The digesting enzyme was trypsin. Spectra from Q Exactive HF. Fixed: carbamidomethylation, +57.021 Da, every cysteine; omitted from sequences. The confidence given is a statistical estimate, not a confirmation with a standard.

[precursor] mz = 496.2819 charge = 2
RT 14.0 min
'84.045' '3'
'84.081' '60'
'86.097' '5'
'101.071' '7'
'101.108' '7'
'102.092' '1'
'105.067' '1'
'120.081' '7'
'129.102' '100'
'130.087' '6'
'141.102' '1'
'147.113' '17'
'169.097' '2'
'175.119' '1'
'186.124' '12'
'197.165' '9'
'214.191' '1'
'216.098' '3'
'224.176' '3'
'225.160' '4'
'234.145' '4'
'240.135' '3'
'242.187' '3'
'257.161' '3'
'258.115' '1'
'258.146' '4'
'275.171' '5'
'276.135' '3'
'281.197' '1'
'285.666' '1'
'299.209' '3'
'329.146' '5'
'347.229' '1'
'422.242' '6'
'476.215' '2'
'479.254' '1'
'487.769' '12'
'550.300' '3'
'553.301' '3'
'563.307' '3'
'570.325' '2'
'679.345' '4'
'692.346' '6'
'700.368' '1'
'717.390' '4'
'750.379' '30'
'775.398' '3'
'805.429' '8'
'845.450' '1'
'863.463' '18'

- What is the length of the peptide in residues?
  8 residues.

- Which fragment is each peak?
  y1 +K 147.11
y2 +Q 275.17
y3 +F 422.24
y4 +Q 550.30
y5 +E 679.35
y6 +A 750.38
y7 +L 863.46
b2 +KL 242.19
b5 +AEQ 570.33
b5²⁺ 285.67
b6 +F 717.39
b7 +Q 845.45
y1-H2O 129.10
y1-NH3 130.09
y2-H2O 257.16
y2-NH3 258.15
b2-H2O 224.18
b2-NH3 225.16
b5-NH3 553.30
b6-NH3 700.37
a1 101.11
a2 214.19
precursor-NH3²⁺ 487.77
int AEQ 329.15
int AEQF 476.22
imm E-H2O 84.05
imm K-NH3 84.08
imm L/I 86.10
imm Q 101.07
imm F 120.08

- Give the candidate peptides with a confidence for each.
  KLAEQFQK (99%)
Likely also present: GKIESELSK [z=2] - b2 186.12, y2 234.15, b3 299.21, y3 347.23, y5 563.31, y6 692.35, y7 805.43